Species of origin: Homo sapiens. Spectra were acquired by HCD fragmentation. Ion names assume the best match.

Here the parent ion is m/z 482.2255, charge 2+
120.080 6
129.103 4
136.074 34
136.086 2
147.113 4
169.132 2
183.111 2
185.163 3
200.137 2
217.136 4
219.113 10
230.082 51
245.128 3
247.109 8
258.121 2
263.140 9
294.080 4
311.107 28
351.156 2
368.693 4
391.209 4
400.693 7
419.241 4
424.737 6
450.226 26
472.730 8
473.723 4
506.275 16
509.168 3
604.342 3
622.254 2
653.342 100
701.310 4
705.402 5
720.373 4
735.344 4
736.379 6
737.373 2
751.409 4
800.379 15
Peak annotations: y2 +PF 263.140, y3 +R 419.241, y4 +S 506.275, y5 +F 653.342, y6 +M(+15.99) 800.379, y6++ 400.693, b2 +YM(+15.99) 311.107, b5 +FSR 701.310, b5++ 351.156, y4-NH3++ 245.128, y6-CH4SO 736.379, y6-CH4SO++ 368.693, b2-CH4SO 247.109, precursor-CH4SO++ 450.226, int(FSR) 391.209, F immonium 120.080, Y immonium 136.074
Leading candidate: YM(+15.99)FSRPF, 0.99
Elemental formula: C46H62N10O11S; Calculated monoisotopic mass: 962.4320 Da; Precursor error: +4.6 ppm; Bond coverage: 5 of 6; Source protein: Large ribosomal subunit protein eL21 (RPL21, P46778)